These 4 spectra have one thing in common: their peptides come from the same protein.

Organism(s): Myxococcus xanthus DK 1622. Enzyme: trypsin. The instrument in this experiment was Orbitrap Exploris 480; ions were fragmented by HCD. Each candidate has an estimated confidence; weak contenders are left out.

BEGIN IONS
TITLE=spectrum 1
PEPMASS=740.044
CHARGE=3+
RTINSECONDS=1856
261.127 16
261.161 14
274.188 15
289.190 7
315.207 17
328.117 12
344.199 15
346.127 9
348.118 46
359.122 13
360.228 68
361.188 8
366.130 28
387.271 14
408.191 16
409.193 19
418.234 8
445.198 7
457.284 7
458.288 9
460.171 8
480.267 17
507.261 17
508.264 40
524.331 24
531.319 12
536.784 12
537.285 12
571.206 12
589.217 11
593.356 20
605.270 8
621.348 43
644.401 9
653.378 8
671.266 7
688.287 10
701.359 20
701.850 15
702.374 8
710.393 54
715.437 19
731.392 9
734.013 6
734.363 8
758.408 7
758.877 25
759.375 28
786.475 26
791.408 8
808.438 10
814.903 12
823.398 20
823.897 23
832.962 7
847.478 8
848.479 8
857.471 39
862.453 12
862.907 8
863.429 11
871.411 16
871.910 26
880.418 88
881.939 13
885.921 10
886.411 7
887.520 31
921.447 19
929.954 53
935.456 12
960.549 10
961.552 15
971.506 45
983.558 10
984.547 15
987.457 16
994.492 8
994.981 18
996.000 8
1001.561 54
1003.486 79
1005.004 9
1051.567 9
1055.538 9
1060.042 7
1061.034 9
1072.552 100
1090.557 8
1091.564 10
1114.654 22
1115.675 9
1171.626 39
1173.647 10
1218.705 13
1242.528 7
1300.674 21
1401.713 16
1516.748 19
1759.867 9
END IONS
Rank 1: VLFVNEDTEVTNFGEHLVR, probability 0.99
What each peak is:
- int(LF), 261.161
- y2, 274.188
- int(EDT-H2O), 328.117
- int(EDT), 346.127
- int(NED), 359.122
- b3, 360.228
- int(FVN), 361.188
- y3, 387.271
- int(NEDT), 460.171
- y4, 524.331
- y9²⁺, 536.784
- y9²⁺ M+1, 537.285
- y5, 653.378
- y12²⁺, 701.359
- b6, 702.374
- y6, 710.393
- prec-NH3³⁺, 734.363
- y13²⁺, 758.877
- y13²⁺ M+1, 759.375
- y14²⁺, 823.398
- y14²⁺ M+1, 823.897
- y7, 857.471
- y15-H2O²⁺, 871.411
- y15-NH3²⁺, 871.910
- y15²⁺, 880.418
- y16-NH3²⁺, 921.447
- y16²⁺, 929.954
- y8, 971.506
- y17-H2O²⁺, 994.492
- y17-NH3²⁺, 994.981
- y17²⁺, 1003.486
- y9-NH3, 1055.538
- y18²⁺, 1060.042
- y9, 1072.552
- y10, 1171.626
- y11, 1300.674
- y12, 1401.713
- y13, 1516.748

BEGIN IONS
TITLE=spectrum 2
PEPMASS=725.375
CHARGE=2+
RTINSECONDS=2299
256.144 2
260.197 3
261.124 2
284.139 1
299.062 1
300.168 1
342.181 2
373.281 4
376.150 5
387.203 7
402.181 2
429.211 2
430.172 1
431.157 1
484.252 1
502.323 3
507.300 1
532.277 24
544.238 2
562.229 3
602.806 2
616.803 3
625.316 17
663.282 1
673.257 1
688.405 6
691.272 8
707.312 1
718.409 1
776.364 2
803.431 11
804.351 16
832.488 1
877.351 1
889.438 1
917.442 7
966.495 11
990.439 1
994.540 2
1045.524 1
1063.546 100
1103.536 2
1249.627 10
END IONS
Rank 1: SLWPYDWELIK, probability 0.99
What each peak is:
- int(WP-CO), 256.144
- y2, 260.197
- int(PY), 261.124
- int(WP), 284.139
- int(LW), 300.168
- y3, 373.281
- int(PYD), 376.150
- b3, 387.203
- int(WEL), 429.211
- int(DWE), 431.157
- b4, 484.252
- y4, 502.323
- y8²⁺, 532.277
- int(DWEL), 544.238
- int(WPYD), 562.229
- y9-NH3²⁺, 616.803
- y9²⁺, 625.316
- y5, 688.405
- int(PYDWE), 691.272
- y6, 803.431
- int(PYDWEL), 804.351
- y7, 966.495
- y8, 1063.546
- y9, 1249.627

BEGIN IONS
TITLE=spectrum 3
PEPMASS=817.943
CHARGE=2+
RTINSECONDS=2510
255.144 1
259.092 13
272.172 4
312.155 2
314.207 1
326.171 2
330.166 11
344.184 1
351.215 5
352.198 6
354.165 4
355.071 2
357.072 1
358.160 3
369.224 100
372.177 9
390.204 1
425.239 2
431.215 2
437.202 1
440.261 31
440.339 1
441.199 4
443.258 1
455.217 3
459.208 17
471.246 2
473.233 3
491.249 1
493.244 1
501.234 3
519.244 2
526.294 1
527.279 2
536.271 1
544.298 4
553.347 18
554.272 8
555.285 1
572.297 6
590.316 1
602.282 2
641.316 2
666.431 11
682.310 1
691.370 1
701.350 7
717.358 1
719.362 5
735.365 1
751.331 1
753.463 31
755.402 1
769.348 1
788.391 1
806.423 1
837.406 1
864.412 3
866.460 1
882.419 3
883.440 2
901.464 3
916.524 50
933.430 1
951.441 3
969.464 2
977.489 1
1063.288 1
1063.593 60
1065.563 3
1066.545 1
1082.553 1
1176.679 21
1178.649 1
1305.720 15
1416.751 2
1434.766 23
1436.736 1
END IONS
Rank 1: TVEELFYSLLAPPR, probability 0.99
What each peak is:
- y2-NH3, 255.144
- int(EE), 259.092
- y2, 272.172
- b3-H2O, 312.155
- int(SLL), 314.207
- b3, 330.166
- y3-H2O, 351.215
- y3-NH3, 352.198
- int(EEL-H2O), 354.165
- int(VEE), 358.160
- y3, 369.224
- int(EEL), 372.177
- int(ELF), 390.204
- a4, 431.215
- y4, 440.261
- b4-H2O, 441.199
- b4, 459.208
- int(VEEL), 471.246
- int(EELF), 519.244
- a5, 544.298
- y5, 553.347
- b5, 572.297
- y6, 666.431
- a6, 691.370
- b6-H2O, 701.350
- b6, 719.362
- y7, 753.463
- b7-H2O, 864.412
- b7, 882.419
- y8, 916.524
- b8-H2O, 951.441
- b8, 969.464
- y9, 1063.593
- y10, 1176.679
- y11, 1305.720
- y12-H2O, 1416.751
- y12, 1434.766

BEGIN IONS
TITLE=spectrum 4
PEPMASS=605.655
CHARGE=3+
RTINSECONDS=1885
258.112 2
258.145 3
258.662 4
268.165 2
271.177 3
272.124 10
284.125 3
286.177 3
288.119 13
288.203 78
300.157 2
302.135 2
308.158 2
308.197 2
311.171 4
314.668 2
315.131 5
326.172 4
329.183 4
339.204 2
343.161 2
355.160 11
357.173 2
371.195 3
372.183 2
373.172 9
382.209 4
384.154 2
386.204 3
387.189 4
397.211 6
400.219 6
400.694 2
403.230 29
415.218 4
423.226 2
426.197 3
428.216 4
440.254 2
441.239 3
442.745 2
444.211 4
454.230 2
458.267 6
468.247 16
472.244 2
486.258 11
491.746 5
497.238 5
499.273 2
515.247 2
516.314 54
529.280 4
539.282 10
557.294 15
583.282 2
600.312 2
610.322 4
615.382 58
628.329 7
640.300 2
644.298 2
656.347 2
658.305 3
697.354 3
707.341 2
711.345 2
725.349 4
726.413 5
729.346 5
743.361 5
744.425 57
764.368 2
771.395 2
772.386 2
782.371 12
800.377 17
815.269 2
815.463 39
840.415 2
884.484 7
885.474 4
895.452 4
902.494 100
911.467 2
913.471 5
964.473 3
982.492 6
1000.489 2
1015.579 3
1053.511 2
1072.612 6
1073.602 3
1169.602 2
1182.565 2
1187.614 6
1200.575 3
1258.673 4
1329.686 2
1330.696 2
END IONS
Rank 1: AAETLAADGISAEVIDLR, probability 0.99
What each peak is:
- int(GIS), 258.145
- y4²⁺, 258.662
- int(TLA-H2O), 268.165
- y2-NH3, 271.177
- b3, 272.124
- int(AET-H2O), 284.125
- int(TLA), 286.177
- int(SAE), 288.119
- y2, 288.203
- int(AEV), 300.157
- int(AET), 302.135
- y5²⁺, 308.197
- int(AADG), 315.131
- int(GISA), 329.183
- b4-H2O, 355.160
- int(LAAD), 371.195
- b4, 373.172
- y3-NH3, 386.204
- int(SAEV), 387.189
- y3, 403.230
- int(AETL), 415.218
- y8-H2O²⁺, 442.745
- b5-H2O, 468.247
- b5, 486.258
- y4, 516.314
- b6-H2O, 539.282
- b6, 557.294
- b7-H2O, 610.322
- y5, 615.382
- b7, 628.329
- y13-H2O²⁺, 656.347
- b8-H2O, 725.349
- y6-H2O, 726.413
- b8, 743.361
- y6, 744.425
- a9, 772.386
- b9-H2O, 782.371
- b9, 800.377
- y7, 815.463
- y8-H2O, 884.484
- y8-NH3, 885.474
- b10-H2O, 895.452
- y8, 902.494
- b10, 913.471
- b11-H2O, 982.492
- b11, 1000.489
- y9, 1015.579
- b12-H2O, 1053.511
- y10, 1072.612
- y11-H2O, 1169.602
- b13-H2O, 1182.565
- y11, 1187.614
- b13, 1200.575
- y12, 1258.673
- y13, 1329.686
- y13 M+1, 1330.696

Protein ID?
2-oxoisovalerate dehydrogenase complex, E1 component, beta subunit (MXAN_4565, Q1D3P0).

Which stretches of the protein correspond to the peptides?
AAETLAADGISAEVIDLR (243-260), SLWPYDWELIK (261-271), VLFVNEDTEVTNFGEHLVR (280-298), TVEELFYSLLAPPR (300-313).

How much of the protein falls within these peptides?
18% of the sequence (62 out of 352 residues).